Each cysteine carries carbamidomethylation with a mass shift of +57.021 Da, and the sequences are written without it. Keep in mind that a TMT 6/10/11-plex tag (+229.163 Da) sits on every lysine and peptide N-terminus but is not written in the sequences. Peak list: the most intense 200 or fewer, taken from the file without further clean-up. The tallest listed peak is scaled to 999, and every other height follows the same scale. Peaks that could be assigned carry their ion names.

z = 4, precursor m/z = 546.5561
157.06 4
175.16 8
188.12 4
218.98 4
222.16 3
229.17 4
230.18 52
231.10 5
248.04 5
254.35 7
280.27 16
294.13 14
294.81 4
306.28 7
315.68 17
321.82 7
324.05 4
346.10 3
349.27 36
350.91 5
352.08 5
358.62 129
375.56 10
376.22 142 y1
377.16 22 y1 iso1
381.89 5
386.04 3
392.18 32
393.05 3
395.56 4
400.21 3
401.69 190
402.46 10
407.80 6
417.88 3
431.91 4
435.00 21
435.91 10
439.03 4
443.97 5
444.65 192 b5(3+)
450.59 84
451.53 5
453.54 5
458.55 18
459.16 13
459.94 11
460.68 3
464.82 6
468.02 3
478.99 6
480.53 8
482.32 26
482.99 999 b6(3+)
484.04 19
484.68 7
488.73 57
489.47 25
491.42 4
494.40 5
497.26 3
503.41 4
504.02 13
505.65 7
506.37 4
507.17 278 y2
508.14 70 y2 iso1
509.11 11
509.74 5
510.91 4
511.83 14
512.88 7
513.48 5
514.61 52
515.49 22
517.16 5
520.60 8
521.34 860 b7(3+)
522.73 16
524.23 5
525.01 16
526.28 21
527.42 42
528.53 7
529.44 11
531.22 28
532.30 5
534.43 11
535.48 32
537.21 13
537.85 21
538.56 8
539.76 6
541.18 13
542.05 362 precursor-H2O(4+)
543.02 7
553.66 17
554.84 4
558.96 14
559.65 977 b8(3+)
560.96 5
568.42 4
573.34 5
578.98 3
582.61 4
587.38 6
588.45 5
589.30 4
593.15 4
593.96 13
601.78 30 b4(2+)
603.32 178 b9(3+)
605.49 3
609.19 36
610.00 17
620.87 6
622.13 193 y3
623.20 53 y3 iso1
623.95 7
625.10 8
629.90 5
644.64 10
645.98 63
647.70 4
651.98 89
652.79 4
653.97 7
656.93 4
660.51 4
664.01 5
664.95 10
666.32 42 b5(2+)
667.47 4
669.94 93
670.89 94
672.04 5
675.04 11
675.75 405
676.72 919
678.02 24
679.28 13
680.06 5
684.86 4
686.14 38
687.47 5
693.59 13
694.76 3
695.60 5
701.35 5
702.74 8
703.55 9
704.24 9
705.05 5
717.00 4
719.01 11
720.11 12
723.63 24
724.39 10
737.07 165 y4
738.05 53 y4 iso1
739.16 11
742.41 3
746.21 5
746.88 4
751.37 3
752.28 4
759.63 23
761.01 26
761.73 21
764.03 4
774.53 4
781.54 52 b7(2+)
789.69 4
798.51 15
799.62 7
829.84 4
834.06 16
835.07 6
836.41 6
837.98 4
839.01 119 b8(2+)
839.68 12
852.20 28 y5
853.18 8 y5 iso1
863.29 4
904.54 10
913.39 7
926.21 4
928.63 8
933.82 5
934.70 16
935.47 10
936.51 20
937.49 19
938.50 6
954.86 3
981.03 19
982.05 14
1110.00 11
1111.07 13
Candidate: KKEEEDDDMK, 99%
Molecular formula: C82[13C]16H163N17[15N]4O31S | Theoretical neutral mass: 2182.1963 Da | Intensity explained: 56% | Bond coverage: 6 of 9 | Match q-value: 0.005 | Protein's organism: Mus musculus

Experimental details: The biological source of the sample is Mus musculus. Digested with trypsin. Acquired with CID fragmentation. Fragments were measured at unit resolution, so match them within 0.5 m/z.